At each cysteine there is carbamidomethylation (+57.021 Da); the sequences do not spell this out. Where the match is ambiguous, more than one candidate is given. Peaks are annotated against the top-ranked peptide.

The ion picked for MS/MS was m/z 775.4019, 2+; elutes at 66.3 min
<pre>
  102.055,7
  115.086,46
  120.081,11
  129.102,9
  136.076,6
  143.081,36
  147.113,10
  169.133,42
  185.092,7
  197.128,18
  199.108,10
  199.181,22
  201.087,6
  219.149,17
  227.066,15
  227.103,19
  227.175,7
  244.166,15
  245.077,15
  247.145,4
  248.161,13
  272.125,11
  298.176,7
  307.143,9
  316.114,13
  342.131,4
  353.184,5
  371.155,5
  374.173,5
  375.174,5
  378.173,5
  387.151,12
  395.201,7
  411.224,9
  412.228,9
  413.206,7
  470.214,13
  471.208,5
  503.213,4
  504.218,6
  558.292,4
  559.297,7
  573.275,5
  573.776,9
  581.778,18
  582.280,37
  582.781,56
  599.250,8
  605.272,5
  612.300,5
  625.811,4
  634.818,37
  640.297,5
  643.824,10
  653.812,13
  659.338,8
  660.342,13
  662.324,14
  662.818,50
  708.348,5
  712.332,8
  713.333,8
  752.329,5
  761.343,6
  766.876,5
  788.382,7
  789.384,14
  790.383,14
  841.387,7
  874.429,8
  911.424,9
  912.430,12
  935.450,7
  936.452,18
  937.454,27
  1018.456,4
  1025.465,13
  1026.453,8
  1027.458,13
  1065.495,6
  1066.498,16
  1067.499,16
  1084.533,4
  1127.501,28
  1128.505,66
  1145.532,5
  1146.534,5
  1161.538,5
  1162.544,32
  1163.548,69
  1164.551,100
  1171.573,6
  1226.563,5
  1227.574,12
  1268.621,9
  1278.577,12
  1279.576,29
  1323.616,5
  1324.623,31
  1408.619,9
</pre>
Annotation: {"y1 +K": 147.113, "y2 +C": 307.143, "y3 +Y": 470.214, "y4 +E": 599.250, "y5 +L": 712.332, "y7 +AQ": 911.424, "y8 +D": 1026.453, "y9 +T": 1127.501, "y10 +V": 1226.563, "y11 +P": 1323.616, "y11^2+": 662.324, "b2 +IL": 227.175, "y1-H2O": 129.102, "y10-NH3^2+": 605.272, "y11-NH3^2+": 653.812, "a2": 199.181, "parent-NH3^2+": 766.876, "immonium E": 102.055, "immonium Y": 136.076}
First choice: ILPVTDAQLEYCK (fairly confident)
Formula: C69H112N16O22S; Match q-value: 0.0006; From protein: threonine--tRNA ligase (KIW84_053043, A0A9D5AG57); Position in protein: 561-573; Organism: Pisum sativum; Measured neutral mass: 1548.789 Da; Order not fixed by the main ion series: A7-Q8

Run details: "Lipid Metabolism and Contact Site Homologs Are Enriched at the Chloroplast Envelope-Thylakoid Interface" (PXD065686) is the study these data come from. Source organism: Lathyrus oleraceus. Sample conditions: material: chloroplast membrane fraction; extract: sucrose gradient membrane fraction, in-gel tryptic digest. Protease used: trypsin. Instrument | Orbitrap Eclipse.